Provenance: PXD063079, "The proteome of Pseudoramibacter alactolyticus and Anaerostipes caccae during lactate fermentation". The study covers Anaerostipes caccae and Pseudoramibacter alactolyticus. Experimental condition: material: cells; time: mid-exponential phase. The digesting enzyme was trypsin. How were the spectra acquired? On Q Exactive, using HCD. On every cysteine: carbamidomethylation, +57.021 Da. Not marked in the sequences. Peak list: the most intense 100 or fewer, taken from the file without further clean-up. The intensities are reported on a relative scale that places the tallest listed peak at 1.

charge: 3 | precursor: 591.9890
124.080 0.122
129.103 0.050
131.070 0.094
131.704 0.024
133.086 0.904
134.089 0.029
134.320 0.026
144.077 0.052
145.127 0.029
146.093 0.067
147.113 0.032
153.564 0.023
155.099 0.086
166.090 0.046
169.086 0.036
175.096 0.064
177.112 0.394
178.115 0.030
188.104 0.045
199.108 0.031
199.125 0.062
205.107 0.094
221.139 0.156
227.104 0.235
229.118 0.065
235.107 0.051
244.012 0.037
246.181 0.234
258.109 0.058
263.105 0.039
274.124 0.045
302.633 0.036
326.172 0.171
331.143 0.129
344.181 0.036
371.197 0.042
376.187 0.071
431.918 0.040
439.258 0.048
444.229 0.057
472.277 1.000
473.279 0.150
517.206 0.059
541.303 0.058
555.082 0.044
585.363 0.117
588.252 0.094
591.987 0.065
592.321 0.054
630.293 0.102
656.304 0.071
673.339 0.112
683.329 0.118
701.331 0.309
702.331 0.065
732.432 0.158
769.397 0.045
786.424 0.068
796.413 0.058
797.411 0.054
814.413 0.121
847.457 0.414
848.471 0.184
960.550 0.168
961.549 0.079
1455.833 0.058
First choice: LCGIGEALIDFIPEVK
Confidence: 0.99
Modified residues: only the fixed ones | Share of listed intensity explained: 56% | Bonds covered: 12 of 15 | Species: Anaerostipes caccae | Precursor neutral mass: 1772.945 Da | Stretches of unproven order: L1-C2, G5-E6, P13-E14
Ion assignments: 129.103 -> y1-H2O+, 147.113 -> y1+, 199.108 -> internal-PE-CO, 227.104 -> internal-PE, 229.118 -> internal-ID, 235.107 -> internal-DF-CO, 246.181 -> y2+, 258.109 -> internal-GEA, 263.105 -> internal-DF, 274.124 -> b2+, 326.172 -> internal-PEV, 331.143 -> b3+, 376.187 -> internal-IDF, 439.258 -> internal-IPEV, 444.229 -> b4+, 472.277 -> y4+, 473.279 -> y4+ isotope, 585.363 -> y5+, 591.987 -> precursor+++, 592.321 -> precursor+++ isotope, 630.293 -> b6+, 673.339 -> a7+, 701.331 -> b7+, 702.331 -> b7+ isotope, 732.432 -> y6+, 786.424 -> a8+, 814.413 -> b8+, 847.457 -> y7+, 960.550 -> y8+, 961.549 -> y8+ isotope